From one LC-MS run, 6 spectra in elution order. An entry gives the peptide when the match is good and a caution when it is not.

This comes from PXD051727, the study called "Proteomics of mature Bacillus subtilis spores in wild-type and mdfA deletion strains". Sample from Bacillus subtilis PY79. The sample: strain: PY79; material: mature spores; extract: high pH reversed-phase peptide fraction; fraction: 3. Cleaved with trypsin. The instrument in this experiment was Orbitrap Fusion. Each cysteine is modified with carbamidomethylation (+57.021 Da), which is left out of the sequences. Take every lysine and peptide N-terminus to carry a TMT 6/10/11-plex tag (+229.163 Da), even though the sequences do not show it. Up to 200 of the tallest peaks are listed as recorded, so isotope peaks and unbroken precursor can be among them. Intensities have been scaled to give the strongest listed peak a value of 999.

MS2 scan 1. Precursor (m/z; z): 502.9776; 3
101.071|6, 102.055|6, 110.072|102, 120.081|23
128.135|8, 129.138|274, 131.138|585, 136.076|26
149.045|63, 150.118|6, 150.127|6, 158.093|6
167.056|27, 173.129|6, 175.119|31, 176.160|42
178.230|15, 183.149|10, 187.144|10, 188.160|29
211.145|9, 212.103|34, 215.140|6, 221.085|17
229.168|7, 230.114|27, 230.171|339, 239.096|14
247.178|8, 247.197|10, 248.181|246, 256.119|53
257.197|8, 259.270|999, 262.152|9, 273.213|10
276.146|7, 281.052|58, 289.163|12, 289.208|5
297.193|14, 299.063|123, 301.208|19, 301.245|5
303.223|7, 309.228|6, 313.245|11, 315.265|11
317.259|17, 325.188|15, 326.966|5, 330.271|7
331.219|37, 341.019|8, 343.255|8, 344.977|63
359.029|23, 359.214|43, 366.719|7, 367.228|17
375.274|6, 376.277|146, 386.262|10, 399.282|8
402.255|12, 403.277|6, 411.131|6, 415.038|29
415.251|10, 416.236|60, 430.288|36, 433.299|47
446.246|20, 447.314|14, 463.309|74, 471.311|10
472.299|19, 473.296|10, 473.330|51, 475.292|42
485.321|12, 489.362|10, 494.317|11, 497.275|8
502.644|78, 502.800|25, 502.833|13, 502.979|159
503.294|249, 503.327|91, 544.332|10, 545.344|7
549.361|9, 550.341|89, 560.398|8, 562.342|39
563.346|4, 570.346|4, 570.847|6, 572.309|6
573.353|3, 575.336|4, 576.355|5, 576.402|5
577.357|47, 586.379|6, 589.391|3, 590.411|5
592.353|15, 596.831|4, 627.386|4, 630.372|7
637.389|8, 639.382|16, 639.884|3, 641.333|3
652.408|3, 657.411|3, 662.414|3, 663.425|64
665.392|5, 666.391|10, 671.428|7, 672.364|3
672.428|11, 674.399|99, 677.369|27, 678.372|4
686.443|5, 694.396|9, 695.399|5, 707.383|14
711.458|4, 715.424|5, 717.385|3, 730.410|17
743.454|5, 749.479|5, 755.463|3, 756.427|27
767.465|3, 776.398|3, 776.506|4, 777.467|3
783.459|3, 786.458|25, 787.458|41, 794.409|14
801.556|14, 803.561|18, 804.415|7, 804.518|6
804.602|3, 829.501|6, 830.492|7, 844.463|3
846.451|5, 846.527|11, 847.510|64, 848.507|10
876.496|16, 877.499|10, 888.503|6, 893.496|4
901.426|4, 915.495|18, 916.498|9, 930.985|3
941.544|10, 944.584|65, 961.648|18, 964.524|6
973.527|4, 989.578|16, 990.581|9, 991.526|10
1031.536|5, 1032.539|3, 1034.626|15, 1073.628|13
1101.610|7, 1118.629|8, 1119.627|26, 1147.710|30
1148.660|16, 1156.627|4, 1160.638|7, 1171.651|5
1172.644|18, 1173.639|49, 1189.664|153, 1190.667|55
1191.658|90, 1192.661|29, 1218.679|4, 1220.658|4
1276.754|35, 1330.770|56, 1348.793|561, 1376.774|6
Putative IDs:
- ELKDEGK picked at isotope +1 | fairly confident
Organism: Bacillus subtilis
Neutral mass: 1505.911 Da (M+1 peak)
Matched peaks: imm E = 102.06; reporter = 128.14; reporter = 129.14; reporter = 131.14; intact tag = 230.17; a1 = 331.22; b1 = 359.21; y1 = 376.28; y2 = 433.30; b2 = 472.30; prec³⁺ = 502.64; prec³⁺ isotope = 502.98; y3-H2O = 544.33; y3 = 562.34; y3 isotope = 563.35; y4 = 677.37; y4 isotope = 678.37; a3 = 801.56; b4 = 944.58; y5 = 1034.63; b5 = 1073.63; y6 = 1147.71

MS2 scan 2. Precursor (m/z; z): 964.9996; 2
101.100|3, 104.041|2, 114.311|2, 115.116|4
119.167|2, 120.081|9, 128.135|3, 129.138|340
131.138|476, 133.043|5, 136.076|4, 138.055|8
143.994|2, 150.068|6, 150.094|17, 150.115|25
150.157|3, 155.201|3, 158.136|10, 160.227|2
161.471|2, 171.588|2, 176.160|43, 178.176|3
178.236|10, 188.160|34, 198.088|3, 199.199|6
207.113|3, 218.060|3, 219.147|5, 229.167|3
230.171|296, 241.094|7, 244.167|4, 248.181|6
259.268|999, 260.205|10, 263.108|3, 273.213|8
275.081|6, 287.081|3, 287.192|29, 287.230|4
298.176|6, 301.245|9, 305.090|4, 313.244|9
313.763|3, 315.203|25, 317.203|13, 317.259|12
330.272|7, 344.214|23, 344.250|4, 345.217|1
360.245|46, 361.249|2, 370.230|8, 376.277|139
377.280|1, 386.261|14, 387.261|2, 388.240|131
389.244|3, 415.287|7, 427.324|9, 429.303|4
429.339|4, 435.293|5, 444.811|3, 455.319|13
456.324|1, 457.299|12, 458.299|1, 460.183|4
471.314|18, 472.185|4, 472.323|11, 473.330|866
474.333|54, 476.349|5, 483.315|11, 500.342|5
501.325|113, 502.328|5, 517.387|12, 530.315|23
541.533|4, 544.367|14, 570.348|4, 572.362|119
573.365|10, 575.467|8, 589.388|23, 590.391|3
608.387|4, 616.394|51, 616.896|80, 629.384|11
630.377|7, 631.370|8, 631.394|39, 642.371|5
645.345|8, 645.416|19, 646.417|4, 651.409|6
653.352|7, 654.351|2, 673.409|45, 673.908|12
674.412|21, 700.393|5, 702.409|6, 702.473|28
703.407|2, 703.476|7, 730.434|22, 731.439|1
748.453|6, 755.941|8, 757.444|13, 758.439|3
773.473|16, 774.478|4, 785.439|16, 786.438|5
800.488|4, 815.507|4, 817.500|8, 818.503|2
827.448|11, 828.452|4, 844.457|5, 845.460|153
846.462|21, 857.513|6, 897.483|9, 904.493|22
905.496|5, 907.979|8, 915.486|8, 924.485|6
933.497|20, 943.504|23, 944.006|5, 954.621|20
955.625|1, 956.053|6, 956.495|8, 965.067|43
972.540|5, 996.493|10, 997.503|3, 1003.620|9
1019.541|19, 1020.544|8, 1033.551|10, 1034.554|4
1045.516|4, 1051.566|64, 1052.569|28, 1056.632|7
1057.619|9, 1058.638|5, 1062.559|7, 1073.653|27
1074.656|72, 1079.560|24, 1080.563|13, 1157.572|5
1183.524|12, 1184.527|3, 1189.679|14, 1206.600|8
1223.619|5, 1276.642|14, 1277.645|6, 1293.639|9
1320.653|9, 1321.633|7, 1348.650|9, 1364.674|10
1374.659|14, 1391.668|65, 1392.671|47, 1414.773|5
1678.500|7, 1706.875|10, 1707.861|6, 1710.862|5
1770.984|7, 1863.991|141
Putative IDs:
- GTIATGDSFM[+15.9949]NDPK picked at isotope +1 | confident
Organism: Bacillus subtilis
Neutral mass: 1927.985 Da (M+1 peak)
Matched peaks: imm F = 120.08; reporter = 128.14; reporter = 129.14; reporter = 131.14; intact tag = 230.17; b1 = 287.19; a2 = 360.25; a2 isotope = 361.25; b2-H2O = 370.23; y1 = 376.28; y1 isotope = 377.28; b2 = 388.24; b2 isotope = 389.24; y2-H2O = 455.32; y2-H2O isotope = 456.32; y2 = 473.33; y2 isotope = 474.33; b3-H2O = 483.32; b3 = 501.33; b3 isotope = 502.33; a4 = 544.37; y3-H2O = 570.35; b4 = 572.36; b4 isotope = 573.37; a5 = 645.42; a5 isotope = 646.42; b5 = 673.41; b5 isotope = 674.41; b6 = 730.43; b6 isotope = 731.44; y5-CH4SO = 785.44; y5-CH4SO isotope = 786.44; b7-H2O = 827.45; b7-H2O isotope = 828.45; b7 = 845.46; b7 isotope = 846.46; y7-CH4SO = 1019.54; y7-CH4SO isotope = 1020.54; a9 = 1051.57; a9 isotope = 1052.57; b9 = 1079.56; b9 isotope = 1080.56; b11-CH4SO = 1276.64; b11-CH4SO isotope = 1277.65; b12-CH4SO = 1391.67; b12-CH4SO isotope = 1392.67

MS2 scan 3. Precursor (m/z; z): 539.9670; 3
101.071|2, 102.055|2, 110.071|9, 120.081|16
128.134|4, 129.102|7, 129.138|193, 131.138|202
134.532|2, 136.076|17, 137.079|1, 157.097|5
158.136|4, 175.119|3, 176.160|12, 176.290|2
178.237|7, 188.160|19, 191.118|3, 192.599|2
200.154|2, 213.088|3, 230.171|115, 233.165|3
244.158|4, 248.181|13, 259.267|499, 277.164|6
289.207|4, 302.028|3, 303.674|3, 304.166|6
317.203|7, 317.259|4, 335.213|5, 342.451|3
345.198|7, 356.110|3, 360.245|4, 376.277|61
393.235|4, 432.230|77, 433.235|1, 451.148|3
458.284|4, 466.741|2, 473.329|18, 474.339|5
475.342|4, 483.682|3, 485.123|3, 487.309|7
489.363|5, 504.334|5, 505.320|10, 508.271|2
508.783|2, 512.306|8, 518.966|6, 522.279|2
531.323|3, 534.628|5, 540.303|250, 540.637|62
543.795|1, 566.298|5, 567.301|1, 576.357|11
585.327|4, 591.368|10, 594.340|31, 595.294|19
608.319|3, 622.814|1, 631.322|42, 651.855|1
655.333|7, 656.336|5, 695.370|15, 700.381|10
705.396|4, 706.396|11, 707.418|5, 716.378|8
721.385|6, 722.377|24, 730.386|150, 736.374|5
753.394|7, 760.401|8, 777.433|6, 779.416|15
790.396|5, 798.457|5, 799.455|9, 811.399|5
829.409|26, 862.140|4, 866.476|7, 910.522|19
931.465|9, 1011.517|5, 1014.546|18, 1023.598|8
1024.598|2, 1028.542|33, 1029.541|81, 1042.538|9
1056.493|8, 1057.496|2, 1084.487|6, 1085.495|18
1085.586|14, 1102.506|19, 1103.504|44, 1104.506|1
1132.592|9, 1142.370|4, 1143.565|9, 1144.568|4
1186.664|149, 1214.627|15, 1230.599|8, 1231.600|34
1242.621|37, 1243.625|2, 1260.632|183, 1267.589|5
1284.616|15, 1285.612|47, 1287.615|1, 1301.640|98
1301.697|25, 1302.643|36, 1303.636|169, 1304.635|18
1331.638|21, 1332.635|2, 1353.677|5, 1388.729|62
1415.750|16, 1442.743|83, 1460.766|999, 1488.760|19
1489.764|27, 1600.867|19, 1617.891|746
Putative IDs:
- SDYIALQAEK with a sodium ion in place of a proton (+21.982 Da) (unlocalised) | tentative
Neutral mass: 1616.879 Da
Matched peaks: imm Q = 101.07; reporter = 128.13; reporter = 129.14; reporter = 131.14; imm Y = 136.08; imm Y isotope = 137.08; intact tag = 230.17; a1 = 289.21; b1 = 317.20; y1 = 376.28; b2 = 432.23; b2 isotope = 433.24; y7²⁺ = 512.31; y8-NH3²⁺ = 585.33; b3 = 595.29; b5 = 779.42; y6 = 910.52; y7 = 1023.60; y7 isotope = 1024.60; y8 = 1186.66; a9 = 1214.63; b9 = 1242.62; b9 isotope = 1243.63; y9 = 1301.70; prec = 1617.89

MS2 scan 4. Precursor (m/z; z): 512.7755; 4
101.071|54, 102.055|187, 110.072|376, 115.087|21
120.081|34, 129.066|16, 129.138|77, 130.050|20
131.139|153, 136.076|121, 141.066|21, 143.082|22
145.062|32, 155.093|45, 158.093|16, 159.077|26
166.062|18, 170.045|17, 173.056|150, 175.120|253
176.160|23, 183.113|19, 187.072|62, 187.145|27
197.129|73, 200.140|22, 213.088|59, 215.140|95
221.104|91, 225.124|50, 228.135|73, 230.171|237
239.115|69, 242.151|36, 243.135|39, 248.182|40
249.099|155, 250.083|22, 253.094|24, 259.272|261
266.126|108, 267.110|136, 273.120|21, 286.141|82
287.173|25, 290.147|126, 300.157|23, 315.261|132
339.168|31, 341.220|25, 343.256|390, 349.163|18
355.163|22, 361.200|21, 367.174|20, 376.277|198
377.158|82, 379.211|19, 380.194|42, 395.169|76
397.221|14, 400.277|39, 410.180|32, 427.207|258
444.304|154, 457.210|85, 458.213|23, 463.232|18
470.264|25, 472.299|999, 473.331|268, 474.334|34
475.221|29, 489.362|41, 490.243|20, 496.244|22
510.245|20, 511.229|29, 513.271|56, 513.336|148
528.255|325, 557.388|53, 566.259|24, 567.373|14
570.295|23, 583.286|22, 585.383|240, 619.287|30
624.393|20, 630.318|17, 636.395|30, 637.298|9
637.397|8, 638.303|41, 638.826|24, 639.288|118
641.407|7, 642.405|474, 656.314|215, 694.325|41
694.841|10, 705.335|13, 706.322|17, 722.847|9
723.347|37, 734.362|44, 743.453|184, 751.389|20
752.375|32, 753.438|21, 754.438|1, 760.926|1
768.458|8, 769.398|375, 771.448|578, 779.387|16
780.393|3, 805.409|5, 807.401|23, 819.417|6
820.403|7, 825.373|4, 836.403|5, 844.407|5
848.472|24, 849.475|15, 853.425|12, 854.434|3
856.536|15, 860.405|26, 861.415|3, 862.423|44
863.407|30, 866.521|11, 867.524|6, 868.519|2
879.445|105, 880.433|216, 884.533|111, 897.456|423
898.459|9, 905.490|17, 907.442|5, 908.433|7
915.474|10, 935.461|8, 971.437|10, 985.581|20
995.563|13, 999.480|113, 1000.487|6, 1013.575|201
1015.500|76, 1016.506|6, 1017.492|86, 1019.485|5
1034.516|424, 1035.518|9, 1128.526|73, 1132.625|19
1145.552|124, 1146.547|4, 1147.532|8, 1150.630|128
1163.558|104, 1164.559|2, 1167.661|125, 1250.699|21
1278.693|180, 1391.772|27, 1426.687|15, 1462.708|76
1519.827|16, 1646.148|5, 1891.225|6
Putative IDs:
- IELGEIEHQLQTHDR picked at isotope +1 | confident
Organism: Bacillus subtilis
Neutral mass: 2047.073 Da (M+1 peak)
Matched peaks: imm Q = 101.07; imm E = 102.06; imm H = 110.07; reporter = 129.14; reporter = 131.14; y1-NH3 = 158.09; int(GE-CO) = 159.08; y1 = 175.12; int(GE) = 187.07; int(EL-CO) = 215.14; int(TH-H2O) = 221.10; int(EL-H2O) = 225.12; intact tag = 230.17; int(TH) = 239.12; int(QL) = 242.15; int(EL) = 243.14; int(EH-H2O) = 249.10; int(HD) = 253.09; int(HQ) = 266.13; int(EH) = 267.11; y2-NH3 = 273.12; y2 = 290.15; int(ELG) = 300.16; a1 = 315.26; b1 = 343.26; int(QTH-H2O) = 349.16; int(QTH) = 367.17; int(EHQ-H2O) = 377.16; int(HQL) = 379.21; int(IEH) = 380.19; int(EHQ) = 395.17; y3-NH3 = 410.18; y3 = 427.21; a2 = 444.30; b2 = 472.30; y4-H2O = 510.25; y4 = 528.26; a3 = 557.39; b3-H2O = 567.37; b3 = 585.38; b4-H2O = 624.39; y10-NH3²⁺ = 630.32; y5-H2O = 638.30; y10²⁺ = 638.83; y5-NH3 = 639.29; b4 = 642.41; y5 = 656.31; y11-NH3²⁺ = 694.84; y12-H2O²⁺ = 722.85; y12-NH3²⁺ = 723.35; a5 = 743.45; y6-H2O = 751.39; y6-NH3 = 752.38; b5-H2O = 753.44; b5-H2O isotope = 754.44; y6 = 769.40; b5 = 771.45; y14-NH3²⁺ = 844.41; a6 = 856.54; b6-H2O = 866.52; b6-H2O isotope = 867.52; y7-H2O = 879.45; y7-NH3 = 880.43; b6 = 884.53; y7 = 897.46; y7 isotope = 898.46; a7 = 985.58; b7-H2O = 995.56; b7 = 1013.58; y8-NH3 = 1017.49; y8 = 1034.52; y8 isotope = 1035.52; b8-H2O = 1132.63; y9-H2O = 1145.55; y9-H2O isotope = 1146.55; b8 = 1150.63; y9 = 1163.56; y9 isotope = 1164.56; a9 = 1250.70; b9 = 1278.69; b10 = 1391.77; y12 = 1462.71; b11 = 1519.83

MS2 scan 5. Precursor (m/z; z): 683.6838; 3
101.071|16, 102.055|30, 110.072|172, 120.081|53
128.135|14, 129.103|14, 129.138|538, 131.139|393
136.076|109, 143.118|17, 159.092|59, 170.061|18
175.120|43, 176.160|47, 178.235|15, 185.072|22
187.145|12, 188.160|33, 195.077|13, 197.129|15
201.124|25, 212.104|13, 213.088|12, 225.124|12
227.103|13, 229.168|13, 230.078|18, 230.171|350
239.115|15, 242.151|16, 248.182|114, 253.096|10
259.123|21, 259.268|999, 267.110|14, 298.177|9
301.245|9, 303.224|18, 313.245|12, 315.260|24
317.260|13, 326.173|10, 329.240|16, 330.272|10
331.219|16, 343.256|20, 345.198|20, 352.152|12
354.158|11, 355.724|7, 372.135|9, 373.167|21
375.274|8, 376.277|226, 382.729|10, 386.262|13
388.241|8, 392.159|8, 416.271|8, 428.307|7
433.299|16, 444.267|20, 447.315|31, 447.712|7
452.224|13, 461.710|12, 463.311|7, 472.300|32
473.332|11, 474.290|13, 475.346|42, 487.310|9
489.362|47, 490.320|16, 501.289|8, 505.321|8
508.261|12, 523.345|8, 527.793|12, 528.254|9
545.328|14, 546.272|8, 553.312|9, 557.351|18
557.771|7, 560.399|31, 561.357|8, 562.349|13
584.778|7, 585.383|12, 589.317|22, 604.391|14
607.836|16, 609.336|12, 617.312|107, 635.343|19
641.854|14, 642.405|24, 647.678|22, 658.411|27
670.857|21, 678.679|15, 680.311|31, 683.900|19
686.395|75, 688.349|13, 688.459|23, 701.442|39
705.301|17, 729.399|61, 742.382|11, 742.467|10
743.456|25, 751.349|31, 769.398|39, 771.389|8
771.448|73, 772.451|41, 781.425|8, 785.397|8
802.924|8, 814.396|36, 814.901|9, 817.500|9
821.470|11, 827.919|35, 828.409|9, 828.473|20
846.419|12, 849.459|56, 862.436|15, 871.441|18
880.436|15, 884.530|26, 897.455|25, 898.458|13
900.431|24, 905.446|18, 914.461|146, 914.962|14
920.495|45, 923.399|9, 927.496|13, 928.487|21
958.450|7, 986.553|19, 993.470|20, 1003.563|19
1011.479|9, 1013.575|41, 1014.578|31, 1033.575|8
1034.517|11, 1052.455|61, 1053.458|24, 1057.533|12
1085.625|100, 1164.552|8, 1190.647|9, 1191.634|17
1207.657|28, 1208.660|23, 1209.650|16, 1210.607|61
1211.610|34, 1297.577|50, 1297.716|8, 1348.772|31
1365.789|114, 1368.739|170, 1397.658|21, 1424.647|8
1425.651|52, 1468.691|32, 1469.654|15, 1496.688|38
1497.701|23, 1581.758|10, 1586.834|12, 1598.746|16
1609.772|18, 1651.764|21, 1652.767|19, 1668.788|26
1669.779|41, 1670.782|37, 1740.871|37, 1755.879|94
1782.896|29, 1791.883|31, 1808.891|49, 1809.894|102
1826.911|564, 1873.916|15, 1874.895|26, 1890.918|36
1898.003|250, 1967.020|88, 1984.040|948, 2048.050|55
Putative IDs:
- TGNDAM[+15.9949]EVFEQALK with a sodium ion in place of a proton (+21.982 Da) (unlocalised) | tentative
Neutral mass: 2048.030 Da
Matched peaks: imm Q = 101.07; imm E = 102.06; imm F = 120.08; reporter = 128.14; reporter = 129.14; reporter = 131.14; intact tag = 230.17; a1 = 303.22; b1 = 331.22; y1 = 376.28; b2 = 388.24; a3 = 474.29; y2 = 489.36; y3 = 560.40; a4 = 589.32; y8²⁺ = 607.84; b4 = 617.31; b5 = 688.35; y4 = 688.46; b6-CH4SO = 771.39; y5-H2O = 821.47; b7-CH4SO = 900.43; y6 = 986.55; y7 = 1085.63; y10-CH4SO = 1368.74; b11-CH4SO = 1425.65; b12-CH4SO = 1496.69; b12-CH4SO isotope = 1497.70; b13-CH4SO = 1609.77

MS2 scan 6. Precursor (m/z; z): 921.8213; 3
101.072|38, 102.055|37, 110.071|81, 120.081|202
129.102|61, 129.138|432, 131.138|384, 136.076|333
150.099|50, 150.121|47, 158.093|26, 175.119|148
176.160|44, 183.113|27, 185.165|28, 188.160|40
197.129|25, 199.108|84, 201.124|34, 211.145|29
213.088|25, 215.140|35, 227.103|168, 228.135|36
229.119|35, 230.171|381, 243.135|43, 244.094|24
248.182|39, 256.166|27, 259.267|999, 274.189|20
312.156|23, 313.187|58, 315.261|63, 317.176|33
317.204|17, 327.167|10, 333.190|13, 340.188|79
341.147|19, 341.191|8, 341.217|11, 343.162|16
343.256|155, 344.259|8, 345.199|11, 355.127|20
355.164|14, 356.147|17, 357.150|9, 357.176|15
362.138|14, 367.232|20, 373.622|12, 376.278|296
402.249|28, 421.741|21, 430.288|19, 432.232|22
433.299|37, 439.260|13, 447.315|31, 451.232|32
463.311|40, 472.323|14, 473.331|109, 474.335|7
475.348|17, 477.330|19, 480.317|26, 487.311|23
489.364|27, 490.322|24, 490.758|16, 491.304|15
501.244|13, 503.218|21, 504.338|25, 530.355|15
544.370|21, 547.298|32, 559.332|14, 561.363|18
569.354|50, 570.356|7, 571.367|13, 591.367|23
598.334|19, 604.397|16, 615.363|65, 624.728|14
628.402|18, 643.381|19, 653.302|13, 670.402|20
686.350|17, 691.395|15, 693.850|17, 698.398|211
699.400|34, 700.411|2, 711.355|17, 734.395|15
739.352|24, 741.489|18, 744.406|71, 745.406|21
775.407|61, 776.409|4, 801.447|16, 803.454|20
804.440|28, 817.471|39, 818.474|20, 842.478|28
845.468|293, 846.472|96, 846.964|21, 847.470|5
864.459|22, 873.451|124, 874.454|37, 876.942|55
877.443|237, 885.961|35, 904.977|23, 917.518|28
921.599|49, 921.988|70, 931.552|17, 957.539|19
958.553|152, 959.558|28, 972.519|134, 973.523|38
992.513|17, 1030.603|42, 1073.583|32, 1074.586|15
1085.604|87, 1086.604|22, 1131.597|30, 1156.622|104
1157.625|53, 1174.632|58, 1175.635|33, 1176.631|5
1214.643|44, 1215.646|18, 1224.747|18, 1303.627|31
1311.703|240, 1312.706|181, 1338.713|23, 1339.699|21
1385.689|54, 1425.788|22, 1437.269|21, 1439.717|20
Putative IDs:
- LPEEFLN[+0.9840]TYLPELVEENVQVR picked at isotope +2 | fairly confident
Organism: Bacillus subtilis
Neutral mass: 2762.442 Da (M+2 peak)
Matched peaks: imm Q = 101.07; imm E = 102.06; imm F = 120.08; reporter = 129.14; reporter = 131.14; imm Y = 136.08; y1-NH3 = 158.09; y1 = 175.12; intact tag = 230.17; y2 = 274.19; a1 = 315.26; int(LPE) = 340.19; int(LPE) isotope = 341.19; int(ENV) = 343.16; b1 = 343.26; b1 isotope = 344.26; int(PEE) = 356.15; int(PEE) isotope = 357.15; y3 = 402.25; int(PELV) = 439.26; int(PEEF) = 503.22; b3 = 569.35; b3 isotope = 570.36; y5-NH3 = 598.33; y5 = 615.36; a4 = 670.40; b4 = 698.40; b4 isotope = 699.40; y6 = 744.41; y6 isotope = 745.41; a5 = 817.47; a5 isotope = 818.47; b5 = 845.47; b5 isotope = 846.47; b5 2nd isotope = 847.47; y7 = 873.45; y7 isotope = 874.45; b6 = 958.55; b6 isotope = 959.56; y8 = 972.52; y8 isotope = 973.52; b7 = 1073.58; b7 isotope = 1074.59; y9 = 1085.60; y9 isotope = 1086.60; b8-H2O = 1156.62; b8-H2O isotope = 1157.63; b8 = 1174.63; b8 isotope = 1175.64; b8 2nd isotope = 1176.63; y10 = 1214.64; y10 isotope = 1215.65; y11 = 1311.70; y11 isotope = 1312.71